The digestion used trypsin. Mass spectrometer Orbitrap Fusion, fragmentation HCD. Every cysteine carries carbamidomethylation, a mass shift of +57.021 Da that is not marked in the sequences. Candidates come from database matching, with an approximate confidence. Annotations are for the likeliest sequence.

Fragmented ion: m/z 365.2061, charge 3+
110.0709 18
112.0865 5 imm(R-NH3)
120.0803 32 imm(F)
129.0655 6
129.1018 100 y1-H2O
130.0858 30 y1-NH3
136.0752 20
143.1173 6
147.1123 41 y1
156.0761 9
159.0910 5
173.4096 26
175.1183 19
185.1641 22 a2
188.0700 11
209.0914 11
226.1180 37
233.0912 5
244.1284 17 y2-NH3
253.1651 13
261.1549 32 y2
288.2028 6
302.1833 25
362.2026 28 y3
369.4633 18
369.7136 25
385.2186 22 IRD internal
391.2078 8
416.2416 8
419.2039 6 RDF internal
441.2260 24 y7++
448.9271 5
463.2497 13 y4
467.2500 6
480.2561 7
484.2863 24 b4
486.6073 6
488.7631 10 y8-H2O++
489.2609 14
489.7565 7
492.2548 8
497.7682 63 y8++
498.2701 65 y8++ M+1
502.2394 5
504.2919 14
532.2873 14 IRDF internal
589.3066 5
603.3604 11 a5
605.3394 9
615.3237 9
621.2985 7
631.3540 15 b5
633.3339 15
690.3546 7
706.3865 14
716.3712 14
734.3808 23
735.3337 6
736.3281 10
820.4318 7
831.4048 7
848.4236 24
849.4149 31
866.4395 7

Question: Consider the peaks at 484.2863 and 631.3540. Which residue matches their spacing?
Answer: Difference 147.0677, in line with phenylalanine (F) (residue mass 147.0684).

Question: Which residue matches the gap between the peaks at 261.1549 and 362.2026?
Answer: The gap amounts to 101.0477; the matching residue is threonine (T) at residue mass 101.0477.

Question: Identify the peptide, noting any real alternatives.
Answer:
#1 VIRDFTTNK (0.99)

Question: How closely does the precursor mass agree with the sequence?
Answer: theoretical_mz=365.2049; error=+3.4 ppm.

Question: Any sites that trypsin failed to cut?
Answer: 1, after R3.

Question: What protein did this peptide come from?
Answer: ELAV-like protein 3 (ELAVL3, Q14576), residues 315 to 323.

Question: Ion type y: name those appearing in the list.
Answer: y1, y2, y3, y4, y7 and y8.